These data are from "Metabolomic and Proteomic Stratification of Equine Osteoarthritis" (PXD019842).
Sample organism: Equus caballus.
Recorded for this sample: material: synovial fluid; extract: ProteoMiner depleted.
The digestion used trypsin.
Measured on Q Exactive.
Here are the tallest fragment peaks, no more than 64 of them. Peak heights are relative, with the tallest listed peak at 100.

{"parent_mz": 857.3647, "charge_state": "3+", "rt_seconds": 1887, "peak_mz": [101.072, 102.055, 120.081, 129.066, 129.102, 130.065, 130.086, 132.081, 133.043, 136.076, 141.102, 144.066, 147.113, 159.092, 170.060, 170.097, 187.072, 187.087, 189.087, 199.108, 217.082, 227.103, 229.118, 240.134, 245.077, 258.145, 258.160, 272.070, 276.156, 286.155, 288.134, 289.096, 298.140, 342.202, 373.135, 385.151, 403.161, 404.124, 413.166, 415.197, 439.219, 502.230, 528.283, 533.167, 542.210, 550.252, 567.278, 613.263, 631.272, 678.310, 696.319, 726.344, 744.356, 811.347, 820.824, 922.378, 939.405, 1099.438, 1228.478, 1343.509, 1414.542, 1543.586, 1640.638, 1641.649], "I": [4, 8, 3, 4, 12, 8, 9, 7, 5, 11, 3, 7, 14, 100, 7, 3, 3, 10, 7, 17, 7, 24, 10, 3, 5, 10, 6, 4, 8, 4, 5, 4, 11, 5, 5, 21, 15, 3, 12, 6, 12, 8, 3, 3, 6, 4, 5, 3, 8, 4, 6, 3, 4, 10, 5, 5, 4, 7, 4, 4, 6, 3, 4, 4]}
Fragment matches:
101.072  imm. Q
102.055  imm. E
129.102  y1-H2O
130.086  y1-NH3
133.043  imm. C(cam)
136.076  imm. Y
147.113  y1
159.092  imm. W
187.072  internal-AD
189.087  a2
199.108  internal-PE-CO
217.082  b2
227.103  internal-PE
229.118  internal-VE
245.077  internal-DE
258.145  y2-H2O
258.160  internal-WV-CO
276.156  y2
286.155  internal-WV
288.134  internal-TW
289.096  internal-C(cam)Q
298.140  internal-PEA
342.202  internal-VEL
373.135  internal-QDE
385.151  b3-H2O
403.161  b3
404.124  internal-C(cam)QD
413.166  internal-PEAD
415.197  internal-WVE
439.219  y3
502.230  b4
528.283  internal-WVEL
533.167  internal-DEC(cam)Q
542.210  internal-PEADE
550.252  y4-NH3
567.278  y4
613.263  b5-H2O
631.272  b5
678.310  y5-H2O
696.319  y5
726.344  b6-H2O
744.356  b6
811.347  y6
820.824  y13²⁺
922.378  y7-NH3
939.405  y7
1099.438  y8
1228.478  y9
1343.509  y10
1414.542  y11
1543.586  y12
1640.638  y13
1641.649  y13 13C
Match: DTWVELWPEADEC(cam)QDEQYEK, 99%
Precursor mass error: +5.1 ppm | Matched intensity: 89% | Cleavages seen: 18 of 19 | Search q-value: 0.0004 | From protein: Complement C3 (C3, F7BTW7) | Residues: 1624-1643 | Measured neutral mass: 2569.072 Da